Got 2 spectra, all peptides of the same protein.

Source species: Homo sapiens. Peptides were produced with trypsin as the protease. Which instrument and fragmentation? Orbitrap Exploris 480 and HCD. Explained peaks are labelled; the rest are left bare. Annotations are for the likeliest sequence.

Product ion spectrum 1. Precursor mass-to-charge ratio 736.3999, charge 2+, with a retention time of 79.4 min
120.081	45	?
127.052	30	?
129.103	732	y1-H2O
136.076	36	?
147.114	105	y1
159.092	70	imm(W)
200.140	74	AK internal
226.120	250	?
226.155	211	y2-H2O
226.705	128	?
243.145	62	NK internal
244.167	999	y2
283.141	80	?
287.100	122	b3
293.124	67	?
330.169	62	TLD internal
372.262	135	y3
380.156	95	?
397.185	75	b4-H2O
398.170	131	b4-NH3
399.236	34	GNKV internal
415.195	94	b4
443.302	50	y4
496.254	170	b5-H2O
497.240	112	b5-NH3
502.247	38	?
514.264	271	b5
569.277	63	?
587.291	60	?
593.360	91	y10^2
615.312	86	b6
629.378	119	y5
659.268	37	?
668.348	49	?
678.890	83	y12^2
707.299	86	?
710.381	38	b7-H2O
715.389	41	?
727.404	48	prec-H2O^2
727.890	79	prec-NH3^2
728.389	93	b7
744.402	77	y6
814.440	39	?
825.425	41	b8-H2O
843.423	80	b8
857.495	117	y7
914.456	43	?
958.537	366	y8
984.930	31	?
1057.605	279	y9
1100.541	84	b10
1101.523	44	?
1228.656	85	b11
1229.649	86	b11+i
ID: DGNKVTLDWAKPK
Match confidence: almost certain

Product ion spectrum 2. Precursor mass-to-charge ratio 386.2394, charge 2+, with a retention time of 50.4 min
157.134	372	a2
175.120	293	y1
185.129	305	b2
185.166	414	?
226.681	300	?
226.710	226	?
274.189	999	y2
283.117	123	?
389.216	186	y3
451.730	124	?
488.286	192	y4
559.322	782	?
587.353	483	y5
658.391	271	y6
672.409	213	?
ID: LAVVDVR
Match confidence: almost certain

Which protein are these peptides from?
Nucleolin (NCL, P19338).

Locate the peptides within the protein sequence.
LAVVDVR (336-342), DGNKVTLDWAKPK (636-648).

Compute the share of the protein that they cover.
That is 20 of 710 residues, so 3%.